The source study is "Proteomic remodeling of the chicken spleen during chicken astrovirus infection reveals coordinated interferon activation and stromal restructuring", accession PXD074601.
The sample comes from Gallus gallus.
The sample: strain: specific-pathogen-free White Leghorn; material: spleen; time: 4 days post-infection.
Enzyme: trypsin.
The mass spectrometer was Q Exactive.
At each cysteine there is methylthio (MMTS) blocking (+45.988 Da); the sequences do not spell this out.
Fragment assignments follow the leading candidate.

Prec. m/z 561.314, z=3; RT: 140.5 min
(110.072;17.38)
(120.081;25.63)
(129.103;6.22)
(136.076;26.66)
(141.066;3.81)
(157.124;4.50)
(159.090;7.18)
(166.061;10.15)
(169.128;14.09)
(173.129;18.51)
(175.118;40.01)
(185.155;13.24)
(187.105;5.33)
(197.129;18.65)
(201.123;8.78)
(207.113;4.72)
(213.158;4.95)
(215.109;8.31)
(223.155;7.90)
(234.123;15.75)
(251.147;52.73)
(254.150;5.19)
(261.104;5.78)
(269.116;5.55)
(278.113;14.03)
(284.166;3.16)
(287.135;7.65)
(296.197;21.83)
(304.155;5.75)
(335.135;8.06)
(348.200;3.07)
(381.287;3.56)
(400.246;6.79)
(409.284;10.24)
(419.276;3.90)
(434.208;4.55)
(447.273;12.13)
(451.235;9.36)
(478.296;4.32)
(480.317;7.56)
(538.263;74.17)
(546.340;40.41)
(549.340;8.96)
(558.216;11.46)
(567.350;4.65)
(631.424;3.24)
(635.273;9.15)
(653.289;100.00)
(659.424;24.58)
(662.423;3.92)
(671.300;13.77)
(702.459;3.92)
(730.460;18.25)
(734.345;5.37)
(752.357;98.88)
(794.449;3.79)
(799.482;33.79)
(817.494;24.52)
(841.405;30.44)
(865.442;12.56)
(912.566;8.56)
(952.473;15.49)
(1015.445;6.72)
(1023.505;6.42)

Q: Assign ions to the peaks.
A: 175.12 is y1 +R, 451.24 is y3 +FE, 538.26 is y4 +S, 653.29 is y5 +D, 752.36 is y6 +V, 865.44 is y7 +I, 952.47 is y8 +S, 1023.51 is y9 +A, 251.15 is b2 +LH, 348.20 is b3 +P, 447.27 is b4 +V, 546.34 is b5 +V, 659.42 is b6 +L, 730.46 is b7 +A, 817.49 is b8 +S, 287.14 is y2-NH3, 434.21 is y3-NH3, 635.27 is y5-H2O, 734.35 is y6-H2O, 799.48 is b8-H2O, 400.25 is b8-H2O^2, 912.57 is b9-H2O, 223.16 is a2, 419.28 is a4, 631.42 is a6, 173.13 is internal-SI-CO, 197.13 is internal-PV, 201.12 is internal-SI, 213.16 is internal-VL, 296.20 is internal-PVV, 409.28 is internal-PVVL, 480.32 is internal-PVVLA, 567.35 is internal-PVVLAS, 110.07 is imm H, 120.08 is imm F

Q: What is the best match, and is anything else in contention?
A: LHPVVLASIVDSFER (prob. 99%)